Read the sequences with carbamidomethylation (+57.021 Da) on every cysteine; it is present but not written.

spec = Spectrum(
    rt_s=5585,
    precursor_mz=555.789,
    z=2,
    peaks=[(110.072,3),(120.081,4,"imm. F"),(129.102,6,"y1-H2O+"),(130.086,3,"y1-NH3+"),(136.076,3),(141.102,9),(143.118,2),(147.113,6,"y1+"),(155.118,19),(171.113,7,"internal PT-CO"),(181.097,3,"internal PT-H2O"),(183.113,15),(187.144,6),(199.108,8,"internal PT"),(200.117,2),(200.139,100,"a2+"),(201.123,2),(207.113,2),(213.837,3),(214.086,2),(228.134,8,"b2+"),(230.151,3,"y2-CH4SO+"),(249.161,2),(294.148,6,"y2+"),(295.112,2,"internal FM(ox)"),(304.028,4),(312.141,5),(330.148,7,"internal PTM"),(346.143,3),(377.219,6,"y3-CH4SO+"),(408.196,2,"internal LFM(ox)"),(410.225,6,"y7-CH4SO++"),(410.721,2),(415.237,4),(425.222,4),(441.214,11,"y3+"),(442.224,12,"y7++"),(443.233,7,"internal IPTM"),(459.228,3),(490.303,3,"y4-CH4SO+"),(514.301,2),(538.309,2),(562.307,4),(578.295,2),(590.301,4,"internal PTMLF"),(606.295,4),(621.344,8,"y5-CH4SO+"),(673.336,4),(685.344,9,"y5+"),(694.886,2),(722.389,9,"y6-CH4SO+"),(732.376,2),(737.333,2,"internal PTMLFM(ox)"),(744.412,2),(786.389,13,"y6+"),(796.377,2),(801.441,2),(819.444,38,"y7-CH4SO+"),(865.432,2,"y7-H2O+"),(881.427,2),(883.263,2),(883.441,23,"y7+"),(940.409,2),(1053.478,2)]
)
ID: NIPTMLFM(ox)K [70%]; else NIPTM(ox)LFMK [30%]
Source protein: Thioredoxin (trxA_2, A0AAI8QGS0)
Location: 72-80
Species: Helicobacter cinaedi

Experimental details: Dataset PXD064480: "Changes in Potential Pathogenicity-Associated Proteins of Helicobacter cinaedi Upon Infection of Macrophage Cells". organism=Helicobacter cinaedi CCUG 18818 = ATCC BAA-847. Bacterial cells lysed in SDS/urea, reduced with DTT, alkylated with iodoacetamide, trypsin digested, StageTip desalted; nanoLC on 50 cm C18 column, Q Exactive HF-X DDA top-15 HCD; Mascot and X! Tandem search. The sample: strain: ATCC BAA-847. The peptides result from digestion with trypsin.